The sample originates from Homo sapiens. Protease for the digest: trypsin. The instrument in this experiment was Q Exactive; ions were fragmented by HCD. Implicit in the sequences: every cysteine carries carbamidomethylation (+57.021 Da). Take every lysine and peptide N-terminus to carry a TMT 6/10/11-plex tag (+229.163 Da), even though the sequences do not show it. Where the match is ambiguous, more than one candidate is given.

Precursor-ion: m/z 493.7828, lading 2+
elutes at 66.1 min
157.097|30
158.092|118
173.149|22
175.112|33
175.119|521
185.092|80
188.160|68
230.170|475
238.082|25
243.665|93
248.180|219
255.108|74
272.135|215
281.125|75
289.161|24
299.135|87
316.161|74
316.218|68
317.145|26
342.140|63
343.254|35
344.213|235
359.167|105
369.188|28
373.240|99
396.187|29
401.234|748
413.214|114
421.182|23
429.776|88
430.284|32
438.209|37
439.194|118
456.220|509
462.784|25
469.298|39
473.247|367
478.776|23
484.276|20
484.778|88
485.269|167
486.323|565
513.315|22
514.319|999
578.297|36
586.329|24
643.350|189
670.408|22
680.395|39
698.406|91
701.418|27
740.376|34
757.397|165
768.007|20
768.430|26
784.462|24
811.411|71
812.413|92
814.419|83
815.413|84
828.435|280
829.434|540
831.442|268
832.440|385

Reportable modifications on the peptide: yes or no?
No reportable modification.

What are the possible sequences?
- NGIPSNR (98%)

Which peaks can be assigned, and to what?
y1 at 175.12, y2 at 289.16, y4 at 473.25, y5 at 586.33, y6 at 643.35, b1 at 344.21, b2 at 401.23, b3 at 514.32, b5 at 698.41, y1-NH3 at 158.09, y2-NH3 at 272.14, y3-NH3 at 359.17, y4-NH3 at 456.22, b5-H2O at 680.40, a1 at 316.22, a2 at 373.24, a3 at 486.32, a5 at 670.41, p-H2O++ at 484.78, p-NH3++ at 485.27, internal-PS-CO at 157.10, internal-PS at 185.09, internal-PSN-H2O at 281.13, internal-PSN at 299.14, tag ion at 230.17

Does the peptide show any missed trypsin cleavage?
No site was missed.

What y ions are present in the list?
y1, y2, y4, y5 and y6.

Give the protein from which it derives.
Acyl-protein thioesterase 1 (LYPLA1, O75608), residues 106 to 112.